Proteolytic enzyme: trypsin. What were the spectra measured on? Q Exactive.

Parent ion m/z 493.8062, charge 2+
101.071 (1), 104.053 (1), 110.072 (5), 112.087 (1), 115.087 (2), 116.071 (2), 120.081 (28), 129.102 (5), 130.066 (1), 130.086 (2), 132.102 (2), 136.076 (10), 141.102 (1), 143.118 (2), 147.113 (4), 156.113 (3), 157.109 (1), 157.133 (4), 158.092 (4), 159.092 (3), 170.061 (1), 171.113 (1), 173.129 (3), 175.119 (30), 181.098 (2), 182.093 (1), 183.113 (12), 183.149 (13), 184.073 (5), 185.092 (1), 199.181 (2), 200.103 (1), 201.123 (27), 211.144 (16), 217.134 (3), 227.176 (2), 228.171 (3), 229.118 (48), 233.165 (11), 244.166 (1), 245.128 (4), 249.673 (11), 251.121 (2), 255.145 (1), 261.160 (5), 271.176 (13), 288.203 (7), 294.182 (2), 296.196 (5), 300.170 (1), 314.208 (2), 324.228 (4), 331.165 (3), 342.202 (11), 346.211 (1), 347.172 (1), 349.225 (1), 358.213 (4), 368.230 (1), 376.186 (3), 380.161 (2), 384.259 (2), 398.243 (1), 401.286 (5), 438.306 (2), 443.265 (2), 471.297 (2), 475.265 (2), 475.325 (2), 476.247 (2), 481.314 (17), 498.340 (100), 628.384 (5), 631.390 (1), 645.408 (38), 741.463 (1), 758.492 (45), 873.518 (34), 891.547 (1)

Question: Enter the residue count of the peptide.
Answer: Residues: 8.

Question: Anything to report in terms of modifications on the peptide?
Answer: No, none.

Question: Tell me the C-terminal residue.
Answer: Arginine, symbol R.

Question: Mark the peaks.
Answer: 498.340 [y4], 229.118 [b2], 758.492 [y6], 645.408 [y5], 873.518 [y7], 175.119 [y1], 120.081 [immonium F], 201.123 [a2], 481.314 [y4-17], 211.144 [int(PI)], 271.176 [y2-17], 183.149 [int(PI-28)], 249.673 [y4^2+], 342.202 [b3], 233.165 [int(LF-28)], 288.203 [y2], 401.286 [y3], 628.384 [y5-17], 261.160 [int(LF)], 358.213 [int(LFP)], 324.228 [int(PII)], 245.128 [int(FP)], 158.092 [y1-17], 217.134 [int(FP-28)], 376.186 [int(DLF)], 199.181 [int(II-28)], 314.208 [a3], 384.259 [y3-17], 227.176 [int(II)], 471.297 [int(LFPI)], 741.463 [y6-17], 157.109 [y1-18], 112.087 [immonium R-17]

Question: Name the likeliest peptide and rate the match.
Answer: IDLFPIIR - 0.99

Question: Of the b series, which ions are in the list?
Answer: b2 and b3.